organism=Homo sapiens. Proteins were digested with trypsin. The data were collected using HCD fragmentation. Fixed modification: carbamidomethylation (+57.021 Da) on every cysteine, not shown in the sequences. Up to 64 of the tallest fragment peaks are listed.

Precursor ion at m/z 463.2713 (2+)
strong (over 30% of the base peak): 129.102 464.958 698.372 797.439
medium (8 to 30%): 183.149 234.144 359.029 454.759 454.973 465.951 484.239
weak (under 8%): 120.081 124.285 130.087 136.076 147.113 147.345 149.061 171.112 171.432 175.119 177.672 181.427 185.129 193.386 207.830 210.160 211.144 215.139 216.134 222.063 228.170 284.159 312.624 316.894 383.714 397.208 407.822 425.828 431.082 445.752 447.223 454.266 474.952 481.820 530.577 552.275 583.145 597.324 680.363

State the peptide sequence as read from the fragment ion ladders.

Precursor (2+) at m/z 463.2713: neutral mass 924.528 Da.

With water plus a proton (19.018) as the starting point, the y ladder from the C-terminus reads:
y1 147.113: +128.095 = K
y2 234.144: +87.031 = S
y3 397.208: +163.064 = Y
y4 484.239: +87.031 = S
y5 597.324: +113.085 = L/I
y6 698.372: +101.048 = T
y7 797.439: +99.067 = V
Gap from the last y ion to MH+: 128.10 = K

Peptide match KVTLSYSK; calc. mass 924.528 Da. The ladders do not distinguish L from I.

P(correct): 0.99
Fragment assignments: 129.102 y1-H2O; 698.372 y6; 797.439 y7; 454.759 parent-NH3^2; 484.239 y4; 234.144 y2; 397.208 y3; 597.324 y5; 147.113 y1; 454.266 parent-H2O^2; 130.087 y1-NH3; 228.170 b2; 680.363 y6-H2O; 136.076 imm Y; 211.144 b2-NH3; 215.139 int(TL); 216.134 y2-H2O; 210.160 b2-H2O